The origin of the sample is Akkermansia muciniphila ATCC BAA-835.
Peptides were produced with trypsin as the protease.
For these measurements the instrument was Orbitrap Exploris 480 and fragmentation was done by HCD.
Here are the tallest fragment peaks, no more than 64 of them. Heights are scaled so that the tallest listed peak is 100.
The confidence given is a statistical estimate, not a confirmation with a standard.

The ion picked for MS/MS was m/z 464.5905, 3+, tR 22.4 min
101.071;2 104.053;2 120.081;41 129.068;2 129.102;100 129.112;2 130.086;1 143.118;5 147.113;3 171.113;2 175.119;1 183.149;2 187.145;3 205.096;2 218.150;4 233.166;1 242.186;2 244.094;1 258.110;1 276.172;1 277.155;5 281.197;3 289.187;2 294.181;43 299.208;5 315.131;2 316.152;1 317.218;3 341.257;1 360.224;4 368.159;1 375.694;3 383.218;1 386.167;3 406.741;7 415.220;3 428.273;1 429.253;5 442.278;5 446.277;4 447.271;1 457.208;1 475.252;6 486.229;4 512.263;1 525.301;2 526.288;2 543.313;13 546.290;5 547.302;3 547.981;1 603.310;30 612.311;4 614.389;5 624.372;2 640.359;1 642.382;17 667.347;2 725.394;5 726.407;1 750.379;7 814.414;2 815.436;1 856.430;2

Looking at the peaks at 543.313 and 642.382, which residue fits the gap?
It works out to 99.069, which fits valine (V) (residue mass 99.068).

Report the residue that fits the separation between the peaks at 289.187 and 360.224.
Spacing 71.037 -> alanine (A), residue mass 71.037.

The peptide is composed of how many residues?
14 residues.

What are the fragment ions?
129.102 [y1-H2O], 120.081 [immonium F], 603.310 [y7], 642.382 [b6], 543.313 [b5], 750.379 [y8], 475.252 [y5], 614.389 [a6], 546.290 [y6], 360.224 [y4], 218.150 [y2], 375.694 [y8++], 415.220 [VISD internal], 147.113 [y1], 289.187 [y3], 315.131 [GADA internal], 624.372 [b6-H2O], 525.301 [b5-H2O], 526.288 [b5-NH3], 258.110 [ADA internal], 244.094 [GAD internal], 341.257 [b3], 316.152 [ISD internal], 130.086 [y1-NH3]

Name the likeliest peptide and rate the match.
{"KVISDVFGADAAAK": 0.99}